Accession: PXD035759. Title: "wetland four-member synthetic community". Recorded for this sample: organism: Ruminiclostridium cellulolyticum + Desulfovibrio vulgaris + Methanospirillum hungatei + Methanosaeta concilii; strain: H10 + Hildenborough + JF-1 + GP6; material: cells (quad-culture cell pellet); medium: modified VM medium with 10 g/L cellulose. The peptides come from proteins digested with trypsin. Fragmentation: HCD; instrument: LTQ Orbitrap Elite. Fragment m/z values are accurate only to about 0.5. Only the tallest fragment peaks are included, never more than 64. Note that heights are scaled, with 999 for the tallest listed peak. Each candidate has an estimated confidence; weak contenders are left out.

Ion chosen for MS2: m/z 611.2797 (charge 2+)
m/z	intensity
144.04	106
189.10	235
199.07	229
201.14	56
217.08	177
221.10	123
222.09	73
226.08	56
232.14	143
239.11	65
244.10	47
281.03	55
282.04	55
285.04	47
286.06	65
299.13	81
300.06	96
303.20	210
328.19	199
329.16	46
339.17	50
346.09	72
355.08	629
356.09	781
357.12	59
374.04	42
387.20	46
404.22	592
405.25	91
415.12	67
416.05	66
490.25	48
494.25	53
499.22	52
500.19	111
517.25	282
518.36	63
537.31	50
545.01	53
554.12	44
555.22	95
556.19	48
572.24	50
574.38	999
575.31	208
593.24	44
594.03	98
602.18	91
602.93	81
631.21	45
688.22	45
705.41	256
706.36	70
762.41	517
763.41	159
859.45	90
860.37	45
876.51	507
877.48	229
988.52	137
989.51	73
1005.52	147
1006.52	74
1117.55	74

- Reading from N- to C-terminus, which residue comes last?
  R, arginine.

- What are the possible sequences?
  1. DTENGMGITAGR (confidence 0.99)

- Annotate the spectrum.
  y2 (232.14), y3 (303.20), y4 (404.22), y6 (574.38), y7 (705.41), y8 (762.41), y9 (876.51), y10 (1005.52), b2 (217.08), b3 (346.09), y4-NH3 (387.20), y9-NH3 (859.45), y10-NH3 (988.52), b2-H2O (199.07), b3-H2O (328.19), b5-H2O (499.22), b5-NH3 (500.19), b6-NH3 (631.21), b7-NH3 (688.22), a2 (189.10), b5 or y5 (517.25), precursor-H2O^2 (602.18), y4 M+1 (405.25), y6 M+1 (575.31), y7 M+1 (706.36), y8 M+1 (763.41), y9-NH3 M+1 (860.37), y9 M+1 (877.48), y10-NH3 M+1 (989.51), y10 M+1 (1006.52)

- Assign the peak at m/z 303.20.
  The peak at m/z 303.20 is assigned to y3, which represents the last 3 residues (AGR), charge 1+.

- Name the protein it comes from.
  Aspartate-semialdehyde dehydrogenase (Ccel_2591, B8I6S7, Ruminiclostridium cellulolyticum), residues 308 to 319.